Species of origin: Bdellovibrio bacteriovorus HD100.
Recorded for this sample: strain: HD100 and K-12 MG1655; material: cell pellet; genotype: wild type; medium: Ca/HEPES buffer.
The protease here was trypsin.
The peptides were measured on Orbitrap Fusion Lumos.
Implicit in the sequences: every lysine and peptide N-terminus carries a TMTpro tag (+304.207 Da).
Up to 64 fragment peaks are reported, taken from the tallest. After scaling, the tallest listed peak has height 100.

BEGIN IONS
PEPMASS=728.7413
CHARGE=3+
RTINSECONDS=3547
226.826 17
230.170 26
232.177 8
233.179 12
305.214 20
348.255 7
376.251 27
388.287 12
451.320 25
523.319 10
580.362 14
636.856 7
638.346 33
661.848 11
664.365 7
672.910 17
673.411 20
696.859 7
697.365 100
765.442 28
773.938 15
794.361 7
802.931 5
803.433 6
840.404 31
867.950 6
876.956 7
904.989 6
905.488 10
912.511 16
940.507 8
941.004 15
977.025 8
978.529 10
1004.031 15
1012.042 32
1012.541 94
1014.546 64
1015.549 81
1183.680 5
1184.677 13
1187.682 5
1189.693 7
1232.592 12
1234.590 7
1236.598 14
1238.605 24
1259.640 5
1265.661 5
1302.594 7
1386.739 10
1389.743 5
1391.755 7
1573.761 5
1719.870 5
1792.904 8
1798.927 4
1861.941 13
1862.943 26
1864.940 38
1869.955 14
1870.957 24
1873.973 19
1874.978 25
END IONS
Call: AFDSDKFGQEK
Confidence: 0.99
Monoisotopic mass: 2183.2044 Da
Precursor mass error: -1.1 ppm
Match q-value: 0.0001
Taxon: Bdellovibrio bacteriovorus
Precursor neutral mass: 2183.202 Da
Fragment assignments: {"451.320": "y1", "580.362": "y2", "765.442": "y4", "912.511": "y5", "672.910": "y6 2+", "773.938": "y8 2+", "904.989": "y10 2+", "376.251": "b1", "523.319": "b2", "638.346": "b3", "840.404": "b5", "636.856": "b6 2+", "802.931": "b9 2+", "348.255": "a1", "305.214": "tag ion", "673.411": "y6 2+ 13C", "803.433": "b9 2+ 13C", "905.488": "y10 2+ 13C"}